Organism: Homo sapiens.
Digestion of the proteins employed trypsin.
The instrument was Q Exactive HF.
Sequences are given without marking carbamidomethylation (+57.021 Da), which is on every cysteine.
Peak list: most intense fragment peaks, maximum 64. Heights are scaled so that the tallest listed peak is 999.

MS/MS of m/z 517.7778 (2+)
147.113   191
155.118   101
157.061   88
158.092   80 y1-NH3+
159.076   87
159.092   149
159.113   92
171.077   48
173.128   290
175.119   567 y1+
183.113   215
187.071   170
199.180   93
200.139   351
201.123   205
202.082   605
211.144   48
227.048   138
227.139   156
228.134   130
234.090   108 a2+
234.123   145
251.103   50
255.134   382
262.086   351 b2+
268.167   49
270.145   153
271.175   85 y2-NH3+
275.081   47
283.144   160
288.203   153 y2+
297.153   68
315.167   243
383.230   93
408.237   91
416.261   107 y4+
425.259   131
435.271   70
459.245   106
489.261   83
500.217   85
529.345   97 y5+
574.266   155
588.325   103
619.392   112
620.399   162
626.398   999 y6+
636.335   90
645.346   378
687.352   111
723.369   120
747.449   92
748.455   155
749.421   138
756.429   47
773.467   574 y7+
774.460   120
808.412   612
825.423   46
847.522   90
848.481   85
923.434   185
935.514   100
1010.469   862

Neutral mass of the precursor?
Neutral mass: 1033.541 Da; formula: (m/z − 1.00728) × 2.

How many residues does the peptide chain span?
Length: 9 residues.

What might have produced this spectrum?
TCFPLAGLR
Confidence in the match: 0.99

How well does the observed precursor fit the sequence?
Referenced to the computed m/z of 517.7762, the error is +3.1 ppm.

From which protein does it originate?
Rho guanine nucleotide exchange factor 17 (ARHGEF17, Q96PE2), residues 175 to 183.

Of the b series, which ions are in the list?
b2.

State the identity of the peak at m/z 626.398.
The annotation at m/z 626.398 is y6+, which stands for the last 6 residues (PLAGLR), charge 1+.